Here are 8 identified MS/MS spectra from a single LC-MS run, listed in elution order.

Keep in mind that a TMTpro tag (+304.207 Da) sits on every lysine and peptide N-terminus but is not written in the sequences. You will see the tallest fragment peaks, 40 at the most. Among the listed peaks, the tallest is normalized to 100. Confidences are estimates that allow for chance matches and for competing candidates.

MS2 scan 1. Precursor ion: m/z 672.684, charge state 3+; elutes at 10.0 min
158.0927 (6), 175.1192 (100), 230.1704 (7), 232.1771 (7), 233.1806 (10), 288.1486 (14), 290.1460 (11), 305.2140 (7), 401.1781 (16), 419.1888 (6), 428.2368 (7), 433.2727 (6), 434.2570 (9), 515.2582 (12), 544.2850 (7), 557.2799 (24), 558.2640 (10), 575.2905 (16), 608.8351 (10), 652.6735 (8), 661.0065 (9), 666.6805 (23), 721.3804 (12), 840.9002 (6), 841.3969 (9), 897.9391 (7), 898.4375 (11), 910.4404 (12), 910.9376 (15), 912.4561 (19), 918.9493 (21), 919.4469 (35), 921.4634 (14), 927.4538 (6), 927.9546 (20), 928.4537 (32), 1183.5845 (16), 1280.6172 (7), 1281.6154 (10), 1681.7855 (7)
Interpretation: EKEMEADERDR
Chance of being right: 90%
Theoretical neutral mass: 2015.0239 Da
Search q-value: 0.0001
Protein: RNA-binding protein 25 (Rbm25, B2RY56)
Position in protein: 521-531
Neutral mass: 2015.030 Da
Order not fixed by the main ion series: K2-D7, E8-R9
Marked peaks: y1-NH3 at 158.0927 | y1 at 175.1192 | y4++ at 288.1486 | y2 at 290.1460 | whole tag at 305.2140 | int. DER at 401.1781 | y3-H2O at 428.2368 | b1 at 434.2570 | y4-H2O at 557.2799 | y4-NH3 at 558.2640 | y4 at 575.2905 | precursor-H2O+++ at 666.6805 | b7++ at 721.3804 | b10-H2O++ at 912.4561 | b10++ at 921.4634

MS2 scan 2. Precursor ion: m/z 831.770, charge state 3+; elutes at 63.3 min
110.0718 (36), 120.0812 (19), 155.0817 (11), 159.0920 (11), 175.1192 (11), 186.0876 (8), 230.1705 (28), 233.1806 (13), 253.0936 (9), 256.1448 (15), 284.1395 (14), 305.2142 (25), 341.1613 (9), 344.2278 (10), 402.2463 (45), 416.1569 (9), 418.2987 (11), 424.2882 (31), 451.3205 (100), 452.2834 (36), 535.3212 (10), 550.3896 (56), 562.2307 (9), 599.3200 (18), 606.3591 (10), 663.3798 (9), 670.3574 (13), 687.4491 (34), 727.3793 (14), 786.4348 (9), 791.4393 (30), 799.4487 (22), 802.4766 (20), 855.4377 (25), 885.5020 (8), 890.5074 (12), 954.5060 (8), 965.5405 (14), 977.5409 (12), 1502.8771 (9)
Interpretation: FM[Oxidation]AGQVSFGPWYDHVK
Chance of being right: 99%
Theoretical neutral mass: 2492.2808 Da
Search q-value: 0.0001
Protein: Sulfotransferase 1 family member D1 (Sult1d1, Q3UZZ6)
Position in protein: 162-177
Neutral mass: 2492.288 Da
Order not fixed by the main ion series: S7-W11
Marked peaks: immonium H at 110.0718 | immonium F at 120.0812 | int. GP at 155.0817 | immonium W at 159.0920 | int. GQ at 186.0876 | int. DH at 253.0936 | int. PW-CO at 256.1448 | int. PW at 284.1395 | whole tag at 305.2142 | int. GPW at 341.1613 | y3++ at 344.2278 | int. YDH at 416.1569 | a1 at 424.2882 | y1 at 451.3205 | b1 at 452.2834 | b2-CH4SO at 535.3212 | y2 at 550.3896 | int. PWYD at 562.2307 | b2 at 599.3200 | b3-CH4SO at 606.3591 | b4-CH4SO at 663.3798 | b3 at 670.3574 | y3 at 687.4491 | b4 at 727.3793 | b5-CH4SO at 791.4393 | y4 at 802.4766 | b5 at 855.4377 | b6-CH4SO at 890.5074 | b6 at 954.5060 | y5 at 965.5405 | b7-CH4SO at 977.5409

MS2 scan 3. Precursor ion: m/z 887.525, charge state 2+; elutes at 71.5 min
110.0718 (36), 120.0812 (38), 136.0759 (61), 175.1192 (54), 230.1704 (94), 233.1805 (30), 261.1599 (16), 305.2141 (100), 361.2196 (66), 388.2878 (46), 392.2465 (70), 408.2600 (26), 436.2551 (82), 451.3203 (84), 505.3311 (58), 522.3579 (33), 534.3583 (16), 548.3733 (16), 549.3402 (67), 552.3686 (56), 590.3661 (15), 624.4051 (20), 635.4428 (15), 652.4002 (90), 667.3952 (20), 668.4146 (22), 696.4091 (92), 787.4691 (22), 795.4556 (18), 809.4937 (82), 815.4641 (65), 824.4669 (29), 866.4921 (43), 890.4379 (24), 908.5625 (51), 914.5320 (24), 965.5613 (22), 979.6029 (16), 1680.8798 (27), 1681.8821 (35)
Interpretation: MLFLVAQDTK
Chance of being right: 99%
Theoretical neutral mass: 1773.0356 Da
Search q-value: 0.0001
Neutral mass: 1773.035 Da
Order not fixed by the main ion series: none
Marked peaks: immonium F at 120.0812 | int. LF at 261.1599 | whole tag at 305.2141 | a1 at 408.2600 | b1 at 436.2551 | y1 at 451.3203 | y2-H2O at 534.3583 | b2 at 549.3402 | y2 at 552.3686 | y3 at 667.3952 | a3 at 668.4146 | b3 at 696.4091 | y4 at 795.4556 | b4 at 809.4937 | y5 at 866.4921 | b5 at 908.5625 | y6 at 965.5613 | b6 at 979.6029

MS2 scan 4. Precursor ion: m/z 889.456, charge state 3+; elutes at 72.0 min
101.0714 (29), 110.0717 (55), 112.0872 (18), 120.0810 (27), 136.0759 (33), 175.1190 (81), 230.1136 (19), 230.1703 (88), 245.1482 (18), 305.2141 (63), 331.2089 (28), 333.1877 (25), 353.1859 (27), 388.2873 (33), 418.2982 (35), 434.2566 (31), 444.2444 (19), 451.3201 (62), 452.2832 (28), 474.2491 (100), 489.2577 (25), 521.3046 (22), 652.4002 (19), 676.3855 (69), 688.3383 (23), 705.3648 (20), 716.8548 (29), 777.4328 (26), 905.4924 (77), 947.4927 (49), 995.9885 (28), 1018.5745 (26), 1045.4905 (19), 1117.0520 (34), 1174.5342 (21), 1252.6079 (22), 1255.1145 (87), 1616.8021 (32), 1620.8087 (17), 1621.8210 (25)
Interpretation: ELETQISELQEDLESERASR
Chance of being right: 99%
Theoretical neutral mass: 2665.3367 Da
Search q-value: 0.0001
Protein: Myosin-9 (Myh9, Q8VDD5)
Position in protein: 1108-1127
Neutral mass: 2665.346 Da
Order not fixed by the main ion series: L2-E3, S7-E8, L9-D12, L13-E14, S15-E16, A18-S19
Marked peaks: immonium Q at 101.0714 | immonium R-NH3 at 112.0872 | y1 at 175.1190 | int. TQ at 230.1136 | y4++ at 245.1482 | whole tag at 305.2141 | y3 at 333.1877 | y6++ at 353.1859 | b1 at 434.2566 | y8++ at 474.2491 | b3 at 676.3855 | y6-NH3 at 688.3383 | y6 at 705.3648 | y12++ at 716.8548 | b4 at 777.4328 | b5 at 905.4924 | y8 at 947.4927 | y17++ at 995.9885 | b6 at 1018.5745 | y9-NH3 at 1045.4905 | y19++ at 1117.0520 | y10-NH3 at 1174.5342

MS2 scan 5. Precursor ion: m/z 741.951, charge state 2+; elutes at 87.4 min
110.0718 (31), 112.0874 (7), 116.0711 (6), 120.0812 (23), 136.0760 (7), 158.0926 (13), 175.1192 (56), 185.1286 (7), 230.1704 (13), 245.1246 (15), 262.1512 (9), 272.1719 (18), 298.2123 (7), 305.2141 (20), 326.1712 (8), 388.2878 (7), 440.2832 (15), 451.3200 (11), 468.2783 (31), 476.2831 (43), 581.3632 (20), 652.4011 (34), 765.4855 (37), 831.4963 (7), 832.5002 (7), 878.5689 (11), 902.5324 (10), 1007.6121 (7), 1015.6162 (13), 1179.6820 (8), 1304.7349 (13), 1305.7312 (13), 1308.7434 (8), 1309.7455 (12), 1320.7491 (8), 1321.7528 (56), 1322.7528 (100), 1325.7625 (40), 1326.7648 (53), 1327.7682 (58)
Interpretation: YLALLETLSR
Chance of being right: 99%
Theoretical neutral mass: 1481.8778 Da
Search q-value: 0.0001
Protein: Solute carrier family 12 member 9 (Slc12a9, Q99MR3)
Position in protein: 886-895
Neutral mass: 1481.887 Da
Order not fixed by the main ion series: T7-L8
Marked peaks: immonium R-NH3 at 112.0874 | immonium Y at 136.0760 | y1-NH3 at 158.0926 | y1 at 175.1192 | y2-NH3 at 245.1246 | y2 at 262.1512 | int. LAL at 298.2123 | whole tag at 305.2141 | a1 at 440.2832 | b1 at 468.2783 | y4 at 476.2831 | b2 at 581.3632 | b3 at 652.4011 | b4 at 765.4855 | y7 at 831.4963 | y7 M+1 at 832.5002 | b5 at 878.5689 | y8 at 902.5324 | b6 at 1007.6121 | y9 at 1015.6162

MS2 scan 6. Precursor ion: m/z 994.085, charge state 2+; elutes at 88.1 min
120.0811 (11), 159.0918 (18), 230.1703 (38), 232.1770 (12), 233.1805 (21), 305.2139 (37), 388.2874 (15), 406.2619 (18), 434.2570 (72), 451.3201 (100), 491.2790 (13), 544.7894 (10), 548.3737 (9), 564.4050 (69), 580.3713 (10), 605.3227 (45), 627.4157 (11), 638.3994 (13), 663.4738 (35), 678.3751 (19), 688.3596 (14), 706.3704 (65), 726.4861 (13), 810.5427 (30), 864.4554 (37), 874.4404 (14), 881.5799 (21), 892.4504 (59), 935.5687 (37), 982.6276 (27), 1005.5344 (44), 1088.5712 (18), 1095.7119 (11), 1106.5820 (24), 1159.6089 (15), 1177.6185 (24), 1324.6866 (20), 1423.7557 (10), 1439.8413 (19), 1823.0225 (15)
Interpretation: EGNTWLTAFVLK
Chance of being right: 99%
Theoretical neutral mass: 1986.1435 Da
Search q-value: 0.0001
Neutral mass: 1986.155 Da
Order not fixed by the main ion series: none
Marked peaks: immonium F at 120.0811 | immonium W at 159.0918 | whole tag at 305.2139 | a1 at 406.2619 | b1 at 434.2570 | y1 at 451.3201 | b2 at 491.2790 | y2 at 564.4050 | b3 at 605.3227 | y3 at 663.4738 | a4 at 678.3751 | b4-H2O at 688.3596 | b4 at 706.3704 | y4 at 810.5427 | a5 at 864.4554 | b5-H2O at 874.4404 | y5 at 881.5799 | b5 at 892.4504 | y6 at 982.6276 | b6 at 1005.5344 | b7-H2O at 1088.5712 | y7 at 1095.7119 | b7 at 1106.5820 | b8-H2O at 1159.6089 | b8 at 1177.6185 | b9 at 1324.6866 | b10 at 1423.7557
Probable co-eluting peptide: EPPKVPQSAPFFIPTVPGLVPR [z=3] - y6 at 638.3994 | y9 at 935.5687 | y13 at 1439.8413 | y17 at 1823.0225

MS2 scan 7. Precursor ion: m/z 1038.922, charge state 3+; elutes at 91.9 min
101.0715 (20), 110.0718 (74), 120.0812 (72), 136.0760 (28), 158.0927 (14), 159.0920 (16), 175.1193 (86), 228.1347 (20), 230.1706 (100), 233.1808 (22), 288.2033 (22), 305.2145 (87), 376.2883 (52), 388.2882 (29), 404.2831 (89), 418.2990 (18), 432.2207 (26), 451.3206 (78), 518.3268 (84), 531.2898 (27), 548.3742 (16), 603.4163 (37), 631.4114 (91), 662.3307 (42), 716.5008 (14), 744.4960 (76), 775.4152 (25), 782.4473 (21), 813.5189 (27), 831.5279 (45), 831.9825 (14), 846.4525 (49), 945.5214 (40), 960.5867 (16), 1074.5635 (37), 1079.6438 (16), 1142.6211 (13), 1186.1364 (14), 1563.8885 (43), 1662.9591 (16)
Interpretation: VNLLSFTGSTQVGKEVALMVQER
Chance of being right: 99%
Theoretical neutral mass: 3113.7404 Da
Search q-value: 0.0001
Protein: Alpha-aminoadipic semialdehyde dehydrogenase (Aldh7a1, Q9DBF1)
Position in protein: 267-289
Neutral mass: 3113.744 Da
Order not fixed by the main ion series: F6-T7, G8-Q11, G13-K14, Q21-E22
Marked peaks: immonium Q at 101.0715 | immonium F at 120.0812 | y1-NH3 at 158.0927 | y1 at 175.1193 | int. NL at 228.1347 | whole tag at 305.2145 | a1 at 376.2883 | b1 at 404.2831 | y3 at 432.2207 | b2 at 518.3268 | y4 at 531.2898 | a3 at 603.4163 | b3 at 631.4114 | y5 at 662.3307 | a4 at 716.5008 | b4 at 744.4960 | y6 at 775.4152 | y11++ at 782.4473 | b5-H2O at 813.5189 | b5 at 831.5279 | y12++ at 831.9825 | y7 at 846.4525 | y8 at 945.5214 | b6-H2O at 960.5867 | y9 at 1074.5635 | b7 at 1079.6438 | y18++ at 1142.6211 | y19++ at 1186.1364 | y11 at 1563.8885 | y12 at 1662.9591

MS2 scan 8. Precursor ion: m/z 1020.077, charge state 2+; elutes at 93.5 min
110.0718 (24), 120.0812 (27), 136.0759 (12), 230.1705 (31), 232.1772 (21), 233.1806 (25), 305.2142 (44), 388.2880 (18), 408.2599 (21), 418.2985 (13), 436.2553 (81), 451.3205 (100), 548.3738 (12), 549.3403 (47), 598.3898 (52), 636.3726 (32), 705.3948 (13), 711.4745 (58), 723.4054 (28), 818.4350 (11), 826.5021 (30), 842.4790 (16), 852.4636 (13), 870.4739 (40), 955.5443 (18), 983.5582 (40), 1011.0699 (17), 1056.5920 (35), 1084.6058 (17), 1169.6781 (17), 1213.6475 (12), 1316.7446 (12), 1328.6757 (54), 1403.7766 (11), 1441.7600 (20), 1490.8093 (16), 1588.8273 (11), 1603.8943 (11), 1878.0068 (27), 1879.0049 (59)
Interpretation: MLSSFLTEDLFK
Chance of being right: 99%
Theoretical neutral mass: 2038.1306 Da
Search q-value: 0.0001
Protein: Aminopeptidase N (Anpep, P97449)
Position in protein: 485-496
Neutral mass: 2038.139 Da
Order not fixed by the main ion series: none
Marked peaks: immonium F at 120.0812 | whole tag at 305.2142 | a1 at 408.2599 | b1 at 436.2553 | y1 at 451.3205 | b2 at 549.3403 | y2 at 598.3898 | b3 at 636.3726 | b4-H2O at 705.3948 | y3 at 711.4745 | b4 at 723.4054 | y4 at 826.5021 | a5 at 842.4790 | b5-H2O at 852.4636 | b5 at 870.4739 | y5 at 955.5443 | b6 at 983.5582 | precursor-H2O++ at 1011.0699 | y6 at 1056.5920 | b7 at 1084.6058 | y7 at 1169.6781 | b8 at 1213.6475 | y8 at 1316.7446 | b9 at 1328.6757 | y9 at 1403.7766 | b10 at 1441.7600 | y10 at 1490.8093 | b11 at 1588.8273 | y11 at 1603.8943

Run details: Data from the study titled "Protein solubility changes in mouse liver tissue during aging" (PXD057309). Taxon: Mus musculus. Proteins were cut into peptides with trypsin. Setup: Orbitrap Exploris 480, HCD.